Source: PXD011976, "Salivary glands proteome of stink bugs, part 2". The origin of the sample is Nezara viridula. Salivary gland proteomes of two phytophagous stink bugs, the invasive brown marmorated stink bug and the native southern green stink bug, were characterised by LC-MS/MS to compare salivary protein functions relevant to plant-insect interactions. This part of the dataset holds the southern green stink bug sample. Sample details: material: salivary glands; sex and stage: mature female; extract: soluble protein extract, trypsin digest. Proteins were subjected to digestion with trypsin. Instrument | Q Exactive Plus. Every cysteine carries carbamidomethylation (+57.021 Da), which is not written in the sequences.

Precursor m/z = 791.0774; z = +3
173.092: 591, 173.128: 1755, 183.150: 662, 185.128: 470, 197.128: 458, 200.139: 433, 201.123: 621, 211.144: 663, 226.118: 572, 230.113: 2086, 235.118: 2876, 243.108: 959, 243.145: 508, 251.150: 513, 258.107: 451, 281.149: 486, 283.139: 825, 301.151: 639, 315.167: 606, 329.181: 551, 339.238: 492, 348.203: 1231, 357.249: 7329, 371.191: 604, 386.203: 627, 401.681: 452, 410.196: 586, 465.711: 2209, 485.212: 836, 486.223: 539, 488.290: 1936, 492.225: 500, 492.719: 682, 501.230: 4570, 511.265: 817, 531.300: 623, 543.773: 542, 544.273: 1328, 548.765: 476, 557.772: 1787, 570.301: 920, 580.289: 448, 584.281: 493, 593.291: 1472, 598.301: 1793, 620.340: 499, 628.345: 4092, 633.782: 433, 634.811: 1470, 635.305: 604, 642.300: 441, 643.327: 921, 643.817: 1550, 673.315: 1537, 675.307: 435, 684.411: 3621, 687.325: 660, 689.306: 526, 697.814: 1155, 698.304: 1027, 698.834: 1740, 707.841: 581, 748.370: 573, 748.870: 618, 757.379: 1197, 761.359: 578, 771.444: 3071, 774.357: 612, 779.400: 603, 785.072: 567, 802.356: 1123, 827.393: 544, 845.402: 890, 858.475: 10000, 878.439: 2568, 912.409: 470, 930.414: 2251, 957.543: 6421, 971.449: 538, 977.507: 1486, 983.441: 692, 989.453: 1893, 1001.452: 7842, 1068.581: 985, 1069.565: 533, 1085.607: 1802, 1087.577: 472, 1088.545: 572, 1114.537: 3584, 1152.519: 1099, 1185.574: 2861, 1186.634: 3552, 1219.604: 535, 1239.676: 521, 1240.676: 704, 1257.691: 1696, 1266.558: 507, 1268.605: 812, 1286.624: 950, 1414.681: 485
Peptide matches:
1. KGEASAEEQALATQVSSPVMPIK	confident, 99%
Monoisotopic mass: 2370.2101 Da
Mass error: +0.1 ppm
Intensity explained: 68%
Source protein: 60S ribosomal protein L13 (NEZAVI_LOCUS3535, A0A9P0E5P8)
Protein's organism: Nezara viridula
Residues the ladder does not order: K1-E3, S5-A6, P18-V19, P21-K23
Fragment assignments:
* 173.092 = internal AT
* 183.150 = internal PI-CO
* 185.128 = internal AL
* 197.128 = internal PV
* 211.144 = internal PI
* 230.113 = internal TQ
* 258.107 = internal EQ
* 283.139 = internal ATQ-H2O
* 301.151 = internal ATQ
* 315.167 = b3
* 329.181 = internal TQV
* 339.238 = y3-H2O
* 357.249 = y3
* 371.191 = internal VSSP
* 386.203 = b4
* 401.681 = b8²⁺
* 465.711 = b9²⁺
* 488.290 = y4
* 492.225 = b10-H2O²⁺
* 492.719 = b10-NH3²⁺
* 501.230 = b10²⁺
* 544.273 = b6
* 548.765 = b11-H2O²⁺
* 557.772 = b11²⁺
* 584.281 = b12-H2O²⁺
* 593.291 = b12²⁺
* 620.340 = y12-H2O²⁺
* 634.811 = b13-H2O²⁺
* 635.305 = b13-NH3²⁺
* 643.817 = b13²⁺
* 673.315 = b7
* 684.411 = y6
* 698.834 = b14-H2O²⁺
* 707.841 = b14²⁺
* 748.370 = b15-H2O²⁺
* 748.870 = b15-NH3²⁺
* 757.379 = b15²⁺
* 771.444 = y7
* 785.072 = p-H2O³⁺
* 802.356 = b8
* 858.475 = y8
* 912.409 = b9-H2O
* 930.414 = b9
* 957.543 = y9
* 983.441 = b10-H2O
* 1001.452 = b10
* 1068.581 = y10-NH3
* 1085.607 = y10
* 1114.537 = b11
* 1185.574 = b12
* 1239.676 = y12-H2O
* 1240.676 = y12-H2O isotope
* 1257.691 = y12
* 1268.605 = b13-H2O
* 1286.624 = b13
* 1414.681 = b14